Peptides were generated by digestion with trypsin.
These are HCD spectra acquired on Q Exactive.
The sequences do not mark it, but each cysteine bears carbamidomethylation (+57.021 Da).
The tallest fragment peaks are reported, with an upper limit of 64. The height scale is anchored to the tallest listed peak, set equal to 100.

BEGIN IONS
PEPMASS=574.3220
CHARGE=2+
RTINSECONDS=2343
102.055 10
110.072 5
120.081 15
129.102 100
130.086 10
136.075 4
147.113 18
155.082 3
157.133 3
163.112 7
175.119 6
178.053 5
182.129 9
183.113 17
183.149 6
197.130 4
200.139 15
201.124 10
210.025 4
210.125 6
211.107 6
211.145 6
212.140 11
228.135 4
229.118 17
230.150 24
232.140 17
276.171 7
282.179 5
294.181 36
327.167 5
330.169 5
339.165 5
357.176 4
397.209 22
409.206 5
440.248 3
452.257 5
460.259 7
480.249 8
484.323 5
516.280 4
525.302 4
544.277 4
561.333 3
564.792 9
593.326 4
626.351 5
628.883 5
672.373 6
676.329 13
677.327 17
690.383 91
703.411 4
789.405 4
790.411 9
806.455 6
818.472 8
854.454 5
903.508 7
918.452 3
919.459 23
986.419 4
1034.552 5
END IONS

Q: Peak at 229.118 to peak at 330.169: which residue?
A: With a residue mass of 101.048, threonine (T) matches the gap of 101.051.

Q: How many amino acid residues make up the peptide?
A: A total of 10 residues.

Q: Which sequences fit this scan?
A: LDTKPLADFK
Confidence: 0.99

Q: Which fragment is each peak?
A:
147.113: y_1
294.181: y_2
409.206: y_3
480.249: y_4
593.326: y_5
690.383: y_6
818.472: y_7
460.259: y_8++
1034.552: y_9
229.118: b_2
330.169: b_3
854.454: b_8
129.102: y_1-H2O
130.086: y_1-NH3
276.171: y_2-H2O
672.373: y_6-H2O
211.107: b_2-H2O
440.248: b_4-H2O
201.124: a_2
282.179: internal PLA
397.209: internal PLAD
544.277: internal PLADF
120.081: immonium F
Further peaks fit a co-eluting peptide: QVEISEIDGR/2 at m/z 573.29, with y_1 175.119, b_2 228.135, y_2 232.140, b_3 357.176, y_6 676.329, y_7 789.405, y_8 918.452